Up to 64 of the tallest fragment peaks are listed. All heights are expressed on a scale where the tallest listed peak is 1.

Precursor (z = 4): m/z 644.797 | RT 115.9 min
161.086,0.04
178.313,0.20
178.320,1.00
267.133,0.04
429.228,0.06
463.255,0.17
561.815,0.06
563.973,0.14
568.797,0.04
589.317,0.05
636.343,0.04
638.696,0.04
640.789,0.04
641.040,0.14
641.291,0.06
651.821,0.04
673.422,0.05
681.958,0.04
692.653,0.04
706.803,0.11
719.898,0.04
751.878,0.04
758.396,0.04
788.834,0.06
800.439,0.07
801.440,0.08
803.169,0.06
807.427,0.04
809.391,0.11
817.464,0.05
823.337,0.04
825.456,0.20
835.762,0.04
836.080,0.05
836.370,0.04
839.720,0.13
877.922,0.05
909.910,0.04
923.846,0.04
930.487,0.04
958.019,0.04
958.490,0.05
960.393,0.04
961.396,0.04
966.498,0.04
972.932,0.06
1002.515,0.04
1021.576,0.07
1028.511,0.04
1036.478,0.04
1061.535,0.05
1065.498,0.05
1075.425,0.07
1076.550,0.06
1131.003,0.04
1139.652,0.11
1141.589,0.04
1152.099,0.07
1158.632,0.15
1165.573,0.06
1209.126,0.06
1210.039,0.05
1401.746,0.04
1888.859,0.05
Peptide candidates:
  WNMGWMHDSLHYIQQDPVYR (0.99)
Modifications: none
Calculated mass: 2575.1525 Da
Cleavages seen: 10 of 19
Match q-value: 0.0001
Labelled peaks: 651.82 -> z10++, 706.80 -> c11++, 751.88 -> z12++, 809.39 -> z13++, 823.34 -> c6, 836.37 -> b13++, 877.92 -> z14++, 960.39 -> c7, 961.40 -> c7 13C, 972.93 -> c15++, 1002.52 -> z8, 1036.48 -> z16++, 1075.43 -> c8, 1165.57 -> z9, 1210.04 -> c19++

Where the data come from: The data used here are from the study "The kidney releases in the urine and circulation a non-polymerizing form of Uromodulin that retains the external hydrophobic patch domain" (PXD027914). Sample conditions: organism: Homo sapiens; method: Orbitrap Fusion Lumos, trypsin digest, EThcD. The proteins were cleaved with trypsin. Tandem mass spectra were obtained by EThcD.